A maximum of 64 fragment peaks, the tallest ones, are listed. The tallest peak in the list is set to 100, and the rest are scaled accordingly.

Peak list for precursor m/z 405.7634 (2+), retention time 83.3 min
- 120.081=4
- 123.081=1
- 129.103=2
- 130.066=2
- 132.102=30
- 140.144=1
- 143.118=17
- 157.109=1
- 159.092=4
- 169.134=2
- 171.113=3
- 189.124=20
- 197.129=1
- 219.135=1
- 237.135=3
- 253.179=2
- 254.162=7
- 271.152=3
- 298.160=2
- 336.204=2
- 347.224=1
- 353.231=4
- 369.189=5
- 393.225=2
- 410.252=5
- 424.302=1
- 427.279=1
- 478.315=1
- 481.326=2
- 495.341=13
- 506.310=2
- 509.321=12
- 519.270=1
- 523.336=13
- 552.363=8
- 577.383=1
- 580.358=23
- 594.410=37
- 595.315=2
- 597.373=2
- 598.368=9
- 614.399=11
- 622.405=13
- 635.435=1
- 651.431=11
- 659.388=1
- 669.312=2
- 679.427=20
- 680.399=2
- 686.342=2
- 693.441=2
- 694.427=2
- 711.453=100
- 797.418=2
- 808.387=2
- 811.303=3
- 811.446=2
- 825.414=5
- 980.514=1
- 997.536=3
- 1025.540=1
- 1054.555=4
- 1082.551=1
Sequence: VPRVGLGL (secure)
Theoretical neutral mass: 809.5123 Da; Backbone bonds with an ion: 6 of 7; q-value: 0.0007; From protein: Transmembrane protein 140 (TMEM140, Q9NV12); Organism: Homo sapiens; Residues the ladder does not order: V4-G5
What each peak is:
132.102: y1
169.134: a2
171.113: y2-H2O
189.124: y2
197.129: b2
336.204: b3-NH3
353.231: b3
410.252: internal PRVG
481.326: a5
509.321: b5
523.336: internal PRVGL
580.358: internal PRVGLG
594.410: a6
597.373: y6-NH3
614.399: y6
622.405: b6
651.431: a7
679.427: b7
694.427: y7-NH3
711.453: y7
Probably co-isolated: RPDWNRLSGL, charge 3, m/z 405.22; its peaks: b2 254.162, b3 369.189, y6 659.388, b5 669.312, b6 825.414, b9 1082.551

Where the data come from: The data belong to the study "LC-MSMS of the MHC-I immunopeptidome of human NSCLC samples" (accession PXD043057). The sample was prepared from Homo sapiens. Sample details: material: lung tumor tissue; clinical group: non-small cell lung carcinoma; extract: MHC class I immunoprecipitation (W6/32), eluted peptides. Digestion: none; peptides measured without protease treatment. Measurements were performed with orbitrap as the instrument.